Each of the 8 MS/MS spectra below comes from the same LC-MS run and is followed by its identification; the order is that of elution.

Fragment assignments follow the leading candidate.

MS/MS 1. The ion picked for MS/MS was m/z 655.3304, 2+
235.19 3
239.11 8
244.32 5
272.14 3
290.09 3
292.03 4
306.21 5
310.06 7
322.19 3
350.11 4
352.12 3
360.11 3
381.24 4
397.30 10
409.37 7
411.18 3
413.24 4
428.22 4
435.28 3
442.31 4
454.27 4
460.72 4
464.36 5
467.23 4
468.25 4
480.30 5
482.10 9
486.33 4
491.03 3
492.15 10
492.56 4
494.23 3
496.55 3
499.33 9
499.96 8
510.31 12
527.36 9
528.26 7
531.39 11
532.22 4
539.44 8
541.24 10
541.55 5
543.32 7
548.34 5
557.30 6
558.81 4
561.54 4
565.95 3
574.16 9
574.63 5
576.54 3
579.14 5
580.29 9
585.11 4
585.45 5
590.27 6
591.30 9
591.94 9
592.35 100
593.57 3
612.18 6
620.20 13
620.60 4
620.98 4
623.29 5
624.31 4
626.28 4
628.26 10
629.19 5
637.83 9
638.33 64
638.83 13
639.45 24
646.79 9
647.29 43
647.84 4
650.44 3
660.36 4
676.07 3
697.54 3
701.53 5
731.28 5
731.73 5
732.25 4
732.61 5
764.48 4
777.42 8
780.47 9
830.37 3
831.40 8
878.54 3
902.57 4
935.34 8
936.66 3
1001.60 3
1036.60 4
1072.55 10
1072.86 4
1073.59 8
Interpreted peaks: 239.11 (b2); 310.06 (b3); 360.11 (y3); 480.30 (b5); 527.36 (y11-18^2); 531.39 (y5); 532.22 (y5 M+1); 647.29 (prec-17^2); 650.44 (b7); 660.36 (y6); 731.28 (y7); 830.37 (y8)
Likeliest peptide: THAVAVAEGNQGR - high
Monoisotopic mass: 1308.6535 Da; Precursor error: -5.5 ppm; Observed mass: 1308.646 Da

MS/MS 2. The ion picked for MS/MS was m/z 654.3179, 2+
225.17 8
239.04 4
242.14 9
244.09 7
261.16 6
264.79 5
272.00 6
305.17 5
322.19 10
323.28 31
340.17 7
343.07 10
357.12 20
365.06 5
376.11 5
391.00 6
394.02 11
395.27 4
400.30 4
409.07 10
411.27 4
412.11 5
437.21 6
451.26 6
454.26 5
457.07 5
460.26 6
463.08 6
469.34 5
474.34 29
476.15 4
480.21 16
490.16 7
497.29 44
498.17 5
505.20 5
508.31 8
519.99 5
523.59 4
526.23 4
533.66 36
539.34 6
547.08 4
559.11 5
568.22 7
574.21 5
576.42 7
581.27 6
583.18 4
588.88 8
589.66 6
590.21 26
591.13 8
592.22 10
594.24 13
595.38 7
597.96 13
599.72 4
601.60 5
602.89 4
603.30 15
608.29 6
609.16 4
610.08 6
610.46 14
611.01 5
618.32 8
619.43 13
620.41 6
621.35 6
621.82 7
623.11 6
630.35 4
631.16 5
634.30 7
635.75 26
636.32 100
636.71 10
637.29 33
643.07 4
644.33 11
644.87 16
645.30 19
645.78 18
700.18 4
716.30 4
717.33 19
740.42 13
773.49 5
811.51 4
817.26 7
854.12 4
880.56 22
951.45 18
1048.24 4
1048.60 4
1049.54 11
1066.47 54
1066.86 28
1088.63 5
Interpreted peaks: 225.17 (b2-17); 242.14 (b2); 340.17 (b3-17); 357.12 (b3); 474.34 (y4); 533.66 (y9^2); 574.21 (b5-17); 597.96 (y10^2); 603.30 (y5); 645.30 (prec-18^2); 717.33 (y6); 817.26 (b7-17); 880.56 (y7); 951.45 (y8); 1049.54 (y9-17); 1066.47 (y9)
Likeliest peptide: LQDAYNEGNRK - very high
Monoisotopic mass: 1306.6266 Da; Precursor error: -4.1 ppm; Observed mass: 1306.621 Da

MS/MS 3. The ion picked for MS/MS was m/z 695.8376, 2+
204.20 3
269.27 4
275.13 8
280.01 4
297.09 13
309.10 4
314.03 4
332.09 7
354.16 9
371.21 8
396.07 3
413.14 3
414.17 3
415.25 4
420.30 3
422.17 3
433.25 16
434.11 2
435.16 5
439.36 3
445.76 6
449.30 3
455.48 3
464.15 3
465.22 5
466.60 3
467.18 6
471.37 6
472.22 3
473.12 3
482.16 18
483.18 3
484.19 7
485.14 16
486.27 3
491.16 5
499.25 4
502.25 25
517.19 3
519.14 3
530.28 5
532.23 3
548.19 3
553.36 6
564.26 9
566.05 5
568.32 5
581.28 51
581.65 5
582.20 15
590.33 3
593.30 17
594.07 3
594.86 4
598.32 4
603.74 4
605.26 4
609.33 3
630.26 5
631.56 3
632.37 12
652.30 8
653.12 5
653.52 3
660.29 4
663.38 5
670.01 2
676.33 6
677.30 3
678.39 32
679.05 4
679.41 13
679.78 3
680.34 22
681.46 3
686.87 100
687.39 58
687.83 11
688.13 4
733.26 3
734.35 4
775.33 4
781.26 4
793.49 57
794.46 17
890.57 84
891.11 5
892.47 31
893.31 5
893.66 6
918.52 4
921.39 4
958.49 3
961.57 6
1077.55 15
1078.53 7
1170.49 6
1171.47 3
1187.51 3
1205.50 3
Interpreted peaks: 204.20 (y2); 275.13 (y3); 297.09 (b3-17); 354.16 (b4-17); 371.21 (b4); 415.25 (y5-18); 433.25 (y5); 434.11 (y5 M+1); 482.16 (b5-17); 483.18 (b5-17 M+1); 499.25 (b5); 502.25 (y10-18^2 or y10-17^2); 581.28 (b6-17); 593.30 (y6); 598.32 (b6); 676.33 (y7-18); 680.34 (b7-17); 681.46 (b7-17 M+1); 686.87 (prec-18^2); 793.49 (y8); 794.46 (y8 M+1); 892.47 (y9); 893.31 (y9 M+1); 958.49 (b9); 1077.55 (y11); 1078.53 (y11 M+1); 1170.49 (b12-17); 1171.47 (b12-17 M+1); 1187.51 (b12)
Likeliest peptide: QGQGQVVTC[+57.0215]TGAGK - very high
Monoisotopic mass: 1389.6671 Da; Precursor error: -4.6 ppm; Observed mass: 1389.661 Da

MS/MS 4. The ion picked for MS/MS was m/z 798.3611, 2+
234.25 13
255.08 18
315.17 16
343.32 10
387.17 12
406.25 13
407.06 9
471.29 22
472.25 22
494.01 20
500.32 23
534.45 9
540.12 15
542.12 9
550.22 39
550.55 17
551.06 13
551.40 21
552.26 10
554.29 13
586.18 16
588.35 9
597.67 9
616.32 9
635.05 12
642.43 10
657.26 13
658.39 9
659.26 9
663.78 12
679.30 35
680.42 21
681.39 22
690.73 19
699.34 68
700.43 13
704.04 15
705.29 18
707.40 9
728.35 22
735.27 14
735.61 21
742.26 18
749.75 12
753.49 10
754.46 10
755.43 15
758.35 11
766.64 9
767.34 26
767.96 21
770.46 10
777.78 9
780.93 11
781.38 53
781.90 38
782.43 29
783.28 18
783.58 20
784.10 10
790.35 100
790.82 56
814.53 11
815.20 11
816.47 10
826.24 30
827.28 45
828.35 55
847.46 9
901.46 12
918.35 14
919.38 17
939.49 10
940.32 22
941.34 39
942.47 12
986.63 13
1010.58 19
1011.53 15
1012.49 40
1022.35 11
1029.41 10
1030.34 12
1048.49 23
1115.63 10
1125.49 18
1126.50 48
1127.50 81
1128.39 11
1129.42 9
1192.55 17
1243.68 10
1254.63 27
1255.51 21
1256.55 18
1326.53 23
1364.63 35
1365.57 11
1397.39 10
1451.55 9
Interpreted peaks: 234.25 (y2); 315.17 (a4); 343.32 (b4); 406.25 (y4); 471.29 (b5); 550.22 (y6); 586.18 (b6); 657.26 (b7); 679.30 (y7); 770.46 (b8); 790.35 (prec-17^2); 826.24 (y8); 939.49 (y9); 1010.58 (y10); 1011.53 (y10 M+1); 1029.41 (b10-17); 1125.49 (y11)
Likeliest peptide: VTAAQDALM[+15.9949]EGSGDSK - high
Monoisotopic mass: 1594.7145 Da; Precursor error: -4.3 ppm; Observed mass: 1594.708 Da

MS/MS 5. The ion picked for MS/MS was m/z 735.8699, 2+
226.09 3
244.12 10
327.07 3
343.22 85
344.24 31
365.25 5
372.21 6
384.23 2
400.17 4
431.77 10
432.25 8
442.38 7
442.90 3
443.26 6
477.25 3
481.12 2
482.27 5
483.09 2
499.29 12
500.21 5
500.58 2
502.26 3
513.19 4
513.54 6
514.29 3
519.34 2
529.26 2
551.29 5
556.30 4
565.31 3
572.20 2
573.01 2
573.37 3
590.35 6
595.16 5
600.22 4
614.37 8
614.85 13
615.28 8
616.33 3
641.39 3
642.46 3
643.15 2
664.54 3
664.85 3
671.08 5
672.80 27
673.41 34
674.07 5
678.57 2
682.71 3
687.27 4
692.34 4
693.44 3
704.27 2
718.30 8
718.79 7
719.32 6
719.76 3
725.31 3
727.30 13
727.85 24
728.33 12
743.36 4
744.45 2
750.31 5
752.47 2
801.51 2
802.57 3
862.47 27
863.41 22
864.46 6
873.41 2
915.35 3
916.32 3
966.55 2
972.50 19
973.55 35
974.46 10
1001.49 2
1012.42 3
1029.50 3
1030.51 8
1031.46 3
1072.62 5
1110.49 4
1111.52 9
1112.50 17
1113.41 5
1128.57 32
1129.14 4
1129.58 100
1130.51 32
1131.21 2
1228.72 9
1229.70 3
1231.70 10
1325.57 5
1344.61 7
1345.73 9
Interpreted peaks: 226.09 (b2-18); 244.12 (b2); 343.22 (y3 or b3); 372.21 (a4); 400.17 (b4); 442.38 (y4); 482.27 (b5-17); 499.29 (b5); 500.21 (b5 M+1); 556.30 (b6); 614.37 (y13^2); 641.39 (y7); 727.85 (prec-17^2); 801.51 (y8); 972.50 (y10); 1001.49 (a11); 1012.42 (b11-17); 1029.50 (b11); 1110.49 (b12-18); 1111.52 (b12-17); 1128.57 (y12)
Likeliest peptide: DQVGVGNC[+57.0215]GAAVPVK - very high
Monoisotopic mass: 1469.7297 Da; Precursor error: -3.0 ppm; Observed mass: 1469.725 Da

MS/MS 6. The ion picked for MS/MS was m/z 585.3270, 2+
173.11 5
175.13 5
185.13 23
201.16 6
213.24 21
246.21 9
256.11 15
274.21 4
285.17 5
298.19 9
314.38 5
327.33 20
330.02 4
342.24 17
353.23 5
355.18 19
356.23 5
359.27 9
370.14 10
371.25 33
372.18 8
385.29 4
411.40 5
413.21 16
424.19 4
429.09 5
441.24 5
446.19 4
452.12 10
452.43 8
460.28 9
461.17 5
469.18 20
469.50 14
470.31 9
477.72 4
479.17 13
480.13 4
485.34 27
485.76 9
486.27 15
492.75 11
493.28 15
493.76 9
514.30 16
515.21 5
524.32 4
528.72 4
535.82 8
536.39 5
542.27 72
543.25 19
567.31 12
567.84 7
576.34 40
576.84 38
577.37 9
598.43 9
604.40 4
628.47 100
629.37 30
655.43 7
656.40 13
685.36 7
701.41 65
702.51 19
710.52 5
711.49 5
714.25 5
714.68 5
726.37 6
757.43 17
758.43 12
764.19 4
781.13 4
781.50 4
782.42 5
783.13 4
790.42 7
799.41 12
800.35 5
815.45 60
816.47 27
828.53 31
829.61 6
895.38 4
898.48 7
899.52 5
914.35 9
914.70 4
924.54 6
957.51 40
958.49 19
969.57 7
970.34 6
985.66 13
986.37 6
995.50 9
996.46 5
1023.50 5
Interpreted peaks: 175.13 (y1); 185.13 (a2); 213.24 (b2); 246.21 (y2); 342.24 (b3); 359.27 (y3); 385.29 (a4); 413.21 (b4); 460.28 (y4); 514.30 (y5-17 or a5); 524.32 (b5-18); 535.82 (y10^2); 542.27 (b5); 543.25 (b5 M+1); 576.34 (prec-18^2); 628.47 (y6); 629.37 (y6 M+1); 710.52 (b7); 757.43 (y7); 828.53 (y8); 829.61 (y8 M+1); 924.54 (b9); 957.51 (y9); 958.49 (y9 M+1); 995.50 (b10); 996.46 (b10 M+1)
Likeliest peptide: VLEAEPATLAR - very high
Monoisotopic mass: 1168.6452 Da; Precursor error: -4.9 ppm; Observed mass: 1168.639 Da

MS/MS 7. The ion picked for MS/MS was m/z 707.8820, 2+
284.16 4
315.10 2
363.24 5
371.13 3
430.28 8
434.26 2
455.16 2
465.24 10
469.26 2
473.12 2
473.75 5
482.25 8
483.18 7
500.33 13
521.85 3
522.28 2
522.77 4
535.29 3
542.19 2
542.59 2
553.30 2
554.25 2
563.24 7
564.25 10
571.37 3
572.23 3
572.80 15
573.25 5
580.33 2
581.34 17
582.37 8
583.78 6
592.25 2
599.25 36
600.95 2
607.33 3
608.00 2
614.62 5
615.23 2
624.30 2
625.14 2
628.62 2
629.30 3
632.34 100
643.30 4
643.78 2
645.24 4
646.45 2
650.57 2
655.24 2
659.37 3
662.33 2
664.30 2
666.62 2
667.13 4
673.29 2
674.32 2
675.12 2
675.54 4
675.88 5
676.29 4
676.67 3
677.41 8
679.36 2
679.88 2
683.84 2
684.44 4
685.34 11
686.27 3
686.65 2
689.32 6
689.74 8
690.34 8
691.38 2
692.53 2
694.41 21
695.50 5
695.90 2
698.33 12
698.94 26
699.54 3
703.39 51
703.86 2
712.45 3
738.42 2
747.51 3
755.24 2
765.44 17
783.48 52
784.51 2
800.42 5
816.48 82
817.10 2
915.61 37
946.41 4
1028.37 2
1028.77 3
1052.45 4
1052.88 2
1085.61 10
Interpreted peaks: 363.24 (y3); 434.26 (y4); 482.25 (b6-18); 500.33 (b6); 535.29 (y5); 571.37 (a7); 581.34 (b7-18); 599.25 (b7); 632.34 (y6); 684.44 (a8); 685.34 (y7-18); 694.41 (b8-18); 698.94 (prec-18^2); 703.39 (y7); 712.45 (b8); 765.44 (b9-18); 783.48 (b9); 784.51 (b9 M+1); 816.48 (y8); 915.61 (y9); 1085.61 (y11)
Likeliest peptide: GGSQGLVLAPTASTR - very high
Monoisotopic mass: 1413.7576 Da; Precursor error: -5.8 ppm; Observed mass: 1413.749 Da

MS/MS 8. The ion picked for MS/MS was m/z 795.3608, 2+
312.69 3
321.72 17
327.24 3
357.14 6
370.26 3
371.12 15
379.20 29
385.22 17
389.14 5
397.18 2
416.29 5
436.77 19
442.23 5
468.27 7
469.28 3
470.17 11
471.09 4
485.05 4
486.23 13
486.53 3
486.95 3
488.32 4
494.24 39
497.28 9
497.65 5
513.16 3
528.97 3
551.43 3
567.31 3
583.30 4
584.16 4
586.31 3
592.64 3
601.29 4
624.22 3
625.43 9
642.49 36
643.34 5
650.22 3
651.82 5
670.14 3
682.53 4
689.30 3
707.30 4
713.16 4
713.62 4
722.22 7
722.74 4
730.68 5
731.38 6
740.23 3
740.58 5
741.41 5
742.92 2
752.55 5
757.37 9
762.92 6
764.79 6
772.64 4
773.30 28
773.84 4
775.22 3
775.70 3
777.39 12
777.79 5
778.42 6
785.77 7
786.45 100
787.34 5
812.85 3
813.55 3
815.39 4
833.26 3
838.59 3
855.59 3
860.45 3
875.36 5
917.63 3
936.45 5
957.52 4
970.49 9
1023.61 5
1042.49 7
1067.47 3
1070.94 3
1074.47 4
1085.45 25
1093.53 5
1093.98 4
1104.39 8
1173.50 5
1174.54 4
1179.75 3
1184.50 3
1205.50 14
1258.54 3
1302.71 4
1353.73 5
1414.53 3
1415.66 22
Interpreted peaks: 371.12 (b3-18); 379.20 (y6^2); 385.22 (y3); 389.14 (b3); 436.77 (y7^2); 468.27 (y4-18); 470.17 (b4-18); 486.23 (y4); 488.32 (b4); 494.24 (y8^2); 625.43 (y5-17); 642.49 (y5); 643.34 (y5 M+1); 757.37 (y6); 786.45 (prec-18^2); 833.26 (b7); 970.49 (y8-17); 1085.45 (y9-17); 1104.39 (b9); 1184.50 (y10-17); 1205.50 (b10); 1415.66 (b12)
Likeliest peptide: [+42.0106]-MNTVDDDDRTPLR - very high
Monoisotopic mass: 1588.7151 Da; Precursor error: -5.1 ppm; Observed mass: 1588.707 Da

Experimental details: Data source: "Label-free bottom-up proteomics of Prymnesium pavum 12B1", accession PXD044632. The sample analysed here came from Prymnesium parvum. Sample conditions: strain: 12B1; material: lyophilized cell pellet; extract: tryptic peptides (urea/SDS lysate). Protein digestion was performed with trypsin. Spectra were recorded on Orbitrap Fusion using CID fragmentation. Fragments were measured at unit resolution, so match them within 0.5 m/z.